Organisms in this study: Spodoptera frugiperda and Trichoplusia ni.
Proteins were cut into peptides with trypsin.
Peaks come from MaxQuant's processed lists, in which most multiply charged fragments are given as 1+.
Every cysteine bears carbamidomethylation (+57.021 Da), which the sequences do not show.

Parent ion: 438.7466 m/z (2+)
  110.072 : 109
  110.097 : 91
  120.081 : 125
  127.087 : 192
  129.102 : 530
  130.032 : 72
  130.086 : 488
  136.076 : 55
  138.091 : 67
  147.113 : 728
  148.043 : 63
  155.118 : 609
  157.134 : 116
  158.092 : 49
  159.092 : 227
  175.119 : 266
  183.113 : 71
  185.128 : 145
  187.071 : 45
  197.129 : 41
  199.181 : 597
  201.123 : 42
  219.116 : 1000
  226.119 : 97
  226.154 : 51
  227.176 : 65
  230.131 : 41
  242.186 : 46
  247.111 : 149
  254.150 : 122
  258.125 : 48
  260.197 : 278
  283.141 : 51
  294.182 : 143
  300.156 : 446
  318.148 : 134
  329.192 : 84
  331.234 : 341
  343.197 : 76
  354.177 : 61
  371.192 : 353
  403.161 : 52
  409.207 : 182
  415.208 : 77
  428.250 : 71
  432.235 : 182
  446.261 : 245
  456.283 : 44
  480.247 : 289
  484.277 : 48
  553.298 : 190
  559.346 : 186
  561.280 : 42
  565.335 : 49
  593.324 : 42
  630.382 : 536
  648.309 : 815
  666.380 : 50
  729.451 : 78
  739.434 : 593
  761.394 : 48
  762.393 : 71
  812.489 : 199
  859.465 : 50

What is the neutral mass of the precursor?
The m/z less the proton mass (1.00728), all multiplied by 2, is 875.479 Da.

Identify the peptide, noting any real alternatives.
{"M(+15.99)VALDALK": 0.99}

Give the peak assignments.
147.113 y1 +K, 260.197 y2 +L, 331.234 y3 +A, 446.261 y4 +D, 559.346 y5 +L, 630.382 y6 +A, 729.451 y7 +V, 247.111 b2 +M(+15.99)V, 318.148 b3 +A, 129.102 y1-H2O, 130.086 y1-NH3, 242.186 y2-H2O, 428.250 y4-H2O, 183.113 b2-CH4SO, 254.150 b3-CH4SO, 553.298 b6-CH4SO, 666.380 b7-CH4SO, 219.116 a2, 300.156 internal ALD, 371.192 internal ALDA

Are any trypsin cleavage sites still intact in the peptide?
No, none.